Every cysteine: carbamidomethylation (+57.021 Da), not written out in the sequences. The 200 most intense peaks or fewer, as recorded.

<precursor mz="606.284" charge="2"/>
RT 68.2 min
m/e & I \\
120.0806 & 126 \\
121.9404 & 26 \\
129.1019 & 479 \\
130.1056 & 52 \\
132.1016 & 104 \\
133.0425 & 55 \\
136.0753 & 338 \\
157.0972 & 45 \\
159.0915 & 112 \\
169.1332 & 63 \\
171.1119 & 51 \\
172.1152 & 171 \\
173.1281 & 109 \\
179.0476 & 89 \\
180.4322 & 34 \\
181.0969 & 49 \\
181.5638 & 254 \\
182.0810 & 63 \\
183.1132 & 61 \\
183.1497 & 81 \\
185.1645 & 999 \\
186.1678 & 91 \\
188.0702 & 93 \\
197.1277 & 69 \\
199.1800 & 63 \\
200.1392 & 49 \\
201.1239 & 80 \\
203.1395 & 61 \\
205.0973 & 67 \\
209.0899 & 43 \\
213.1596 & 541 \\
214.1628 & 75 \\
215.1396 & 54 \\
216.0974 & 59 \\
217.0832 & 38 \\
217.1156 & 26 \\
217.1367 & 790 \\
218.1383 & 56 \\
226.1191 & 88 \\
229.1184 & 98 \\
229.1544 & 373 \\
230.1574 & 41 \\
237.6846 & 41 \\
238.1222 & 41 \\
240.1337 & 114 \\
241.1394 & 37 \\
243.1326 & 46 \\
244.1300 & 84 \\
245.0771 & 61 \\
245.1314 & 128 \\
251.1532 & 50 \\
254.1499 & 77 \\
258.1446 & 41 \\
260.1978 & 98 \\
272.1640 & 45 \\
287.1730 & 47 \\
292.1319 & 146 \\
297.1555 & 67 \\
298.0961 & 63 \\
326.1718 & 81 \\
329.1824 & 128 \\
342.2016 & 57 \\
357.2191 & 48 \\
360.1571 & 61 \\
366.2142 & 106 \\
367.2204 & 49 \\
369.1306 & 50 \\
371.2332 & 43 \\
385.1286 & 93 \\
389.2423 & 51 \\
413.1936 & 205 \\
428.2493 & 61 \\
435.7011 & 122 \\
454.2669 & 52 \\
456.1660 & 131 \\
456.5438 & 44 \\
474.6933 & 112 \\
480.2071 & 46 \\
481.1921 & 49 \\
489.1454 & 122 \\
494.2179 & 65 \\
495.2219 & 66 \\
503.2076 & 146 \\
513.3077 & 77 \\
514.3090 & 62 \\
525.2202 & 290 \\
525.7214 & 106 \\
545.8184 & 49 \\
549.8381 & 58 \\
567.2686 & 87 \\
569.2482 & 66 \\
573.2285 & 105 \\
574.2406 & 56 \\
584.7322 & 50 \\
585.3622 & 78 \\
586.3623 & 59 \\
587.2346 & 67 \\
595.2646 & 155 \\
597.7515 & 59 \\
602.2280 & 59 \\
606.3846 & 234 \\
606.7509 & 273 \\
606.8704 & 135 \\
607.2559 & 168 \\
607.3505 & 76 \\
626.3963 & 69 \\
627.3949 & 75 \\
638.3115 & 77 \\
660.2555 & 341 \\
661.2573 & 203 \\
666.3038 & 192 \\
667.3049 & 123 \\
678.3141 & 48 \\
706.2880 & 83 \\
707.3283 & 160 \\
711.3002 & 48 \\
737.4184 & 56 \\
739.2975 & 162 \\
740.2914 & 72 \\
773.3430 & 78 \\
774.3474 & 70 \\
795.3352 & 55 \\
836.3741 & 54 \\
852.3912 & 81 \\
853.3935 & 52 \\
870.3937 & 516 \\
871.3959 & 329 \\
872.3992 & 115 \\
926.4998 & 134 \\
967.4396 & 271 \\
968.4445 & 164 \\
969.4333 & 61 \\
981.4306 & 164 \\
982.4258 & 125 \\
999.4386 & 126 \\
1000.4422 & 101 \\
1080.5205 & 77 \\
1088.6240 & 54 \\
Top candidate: MLDEDEIHPL (probable, 90%)
Modifications: none | Formula: C52H82N12O19S | Theoretical neutral mass: 1210.5540 Da | Bonds covered: 6 of 9 | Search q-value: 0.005 | Protein match: Ras/Rap GTPase-activating protein SynGAP (SYNGAP1, Q96PV0) | Observed mass: 1210.553 Da
Explained peaks:
217.1367 a2
229.1544 y2
967.4396 y8
968.4445 y8 13C
245.1314 b2
366.2142 y3
132.1016 y1
1080.5205 y9
360.1571 b3
218.1383 a2 13C
367.2204 y3 13C
230.1574 y2 13C

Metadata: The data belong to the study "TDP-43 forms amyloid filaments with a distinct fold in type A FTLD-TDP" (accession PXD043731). Taxonomy: Homo sapiens. Cleaved with chymotrypsin. Fragment spectra were generated by HCD and measured on Orbitrap Eclipse.